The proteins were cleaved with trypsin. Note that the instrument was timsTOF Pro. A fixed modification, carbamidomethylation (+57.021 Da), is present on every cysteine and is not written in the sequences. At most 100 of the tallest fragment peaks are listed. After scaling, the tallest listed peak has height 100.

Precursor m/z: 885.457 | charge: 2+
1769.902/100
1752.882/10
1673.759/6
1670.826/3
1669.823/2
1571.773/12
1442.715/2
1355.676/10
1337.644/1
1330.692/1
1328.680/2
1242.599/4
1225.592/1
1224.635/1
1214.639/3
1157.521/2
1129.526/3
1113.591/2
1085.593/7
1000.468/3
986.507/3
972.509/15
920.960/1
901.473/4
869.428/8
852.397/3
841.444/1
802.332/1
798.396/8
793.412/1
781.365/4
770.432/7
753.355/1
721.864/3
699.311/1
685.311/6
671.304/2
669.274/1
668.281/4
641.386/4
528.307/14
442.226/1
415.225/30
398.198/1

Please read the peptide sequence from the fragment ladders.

The precursor ion at m/z 885.457 carries charge 2+, so its neutral mass is 1768.899 Da.

Stepping through the y ions from the C-terminus, beginning from water plus a proton (19.018):
y? 415.225: +396.207 = an unread stretch
y? 528.307: +113.082 = L/I
y? 641.386: +113.079 = L/I
y? 770.432: +129.046 = E
y? 901.473: +131.041 = M
y? 972.509: +71.036 = A
y? 1085.593: +113.084 = L/I
y? 1214.639: +129.046 = E
y? 1328.680: +114.041 = N
y? 1442.715: +114.035 = N
y? 1571.773: +129.058 = E
y? 1670.826: +99.053 = V
Remainder from the last y ion to MH+: 99.08 = V

Starting from a proton (1.007), the b series reads from the N-terminus:
b? 442.226: +441.219 = an unread stretch
b? 685.311: +243.085 = a mass that would fit D + Q, or E + N, or G + W
b? 798.396: +113.085 = L/I
b? 869.428: +71.032 = A
b? 1000.468: +131.040 = M
b? 1129.526: +129.058 = E
b? 1242.599: +113.073 = L/I
b? 1355.676: +113.077 = L/I
Between the last b ion and the whole peptide (MH+ - H2O): 396.22 = an unread stretch

Together the steps give VVENNELAMELL[396.207], with each open stretch written as its mass. L is written for L/I.

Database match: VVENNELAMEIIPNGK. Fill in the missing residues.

PNGK weighs 396.212, for the gap of 396.207.
Total: 1768.903 Da calculated, 1768.899 Da from the precursor.

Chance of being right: 0.99
Ions assigned:
| m/z | ion |
|---|---|
| 415.225 | y4 |
| 528.307 | y5 |
| 641.386 | y6 |
| 770.432 | y7 |
| 901.473 | y8 |
| 972.509 | y9 |
| 1085.593 | y10 |
| 1214.639 | y11 |
| 1328.680 | y12 |
| 1442.715 | y13 |
| 721.864 | y13^2 |
| 1571.773 | y14 |
| 1670.826 | y15 |
| 442.226 | b4 |
| 685.311 | b6 |
| 798.396 | b7 |
| 869.428 | b8 |
| 1000.468 | b9 |
| 1129.526 | b10 |
| 1242.599 | b11 |
| 1355.676 | b12 |
| 398.198 | y4-NH3 |
| 668.281 | b6-NH3 |
| 781.365 | b7-NH3 |
| 852.397 | b8-NH3 |
| 1337.644 | b12-H2O |
| 1769.902 | parent |